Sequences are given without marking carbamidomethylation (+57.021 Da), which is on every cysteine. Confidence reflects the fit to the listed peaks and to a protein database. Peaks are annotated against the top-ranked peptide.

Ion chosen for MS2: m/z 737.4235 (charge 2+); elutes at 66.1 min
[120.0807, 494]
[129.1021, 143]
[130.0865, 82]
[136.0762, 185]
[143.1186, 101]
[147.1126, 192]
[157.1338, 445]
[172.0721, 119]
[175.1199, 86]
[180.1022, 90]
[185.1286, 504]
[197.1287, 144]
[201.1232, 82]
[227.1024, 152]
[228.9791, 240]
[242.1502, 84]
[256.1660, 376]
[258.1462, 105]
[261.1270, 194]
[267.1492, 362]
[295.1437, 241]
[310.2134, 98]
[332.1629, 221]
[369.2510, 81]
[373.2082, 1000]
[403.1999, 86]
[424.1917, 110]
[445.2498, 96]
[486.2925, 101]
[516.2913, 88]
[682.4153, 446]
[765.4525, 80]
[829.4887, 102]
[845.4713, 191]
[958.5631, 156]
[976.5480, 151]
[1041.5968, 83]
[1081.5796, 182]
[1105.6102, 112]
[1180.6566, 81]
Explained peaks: 147.1126 is y1+ +K; 373.2082 is y3+ +PE; 486.2925 is y4+ +I; 682.4153 is y6+ +PV; 845.4713 is y7+ +Y; 958.5631 is y8+ +L; 1105.6102 is y9+ +M(+15.99); 185.1286 is b2+ +AI; 256.1660 is b3+ +A; 369.2510 is b4+ +L; 516.2913 is b5+ +M(+15.99); 129.1021 is y1-H2O+; 130.0865 is y1-NH3+; 258.1462 is y2-H2O+; 1041.5968 is y9-CH4SO+; 157.1338 is a2+; 197.1287 is internal-PV; 227.1024 is internal-PE; 261.1270 is internal-LM(+15.99); 310.2134 is internal-PVI; 332.1629 is internal-ALM(+15.99); 424.1917 is internal-M(+15.99)LY; 445.2498 is internal-IALM(+15.99); 136.0762 is imm. Y
Call: AIALM(+15.99)LYPVIPEK - 99%
Modified residues: oxidation on M5; Mass error: +0.8 ppm; Bond coverage: 9 of 12; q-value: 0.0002; Observed mass: 1472.832 Da; Residues the ladder does not order: A1-I2, P8-V9, P11-E12

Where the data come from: Conditions of this sample: organism: Metallosphaera javensis; material: whole cells; treatment: none (host monoculture). Enzymatic digestion was performed using trypsin. Spectra were acquired by HCD fragmentation; the instrument was Orbitrap Exploris 480.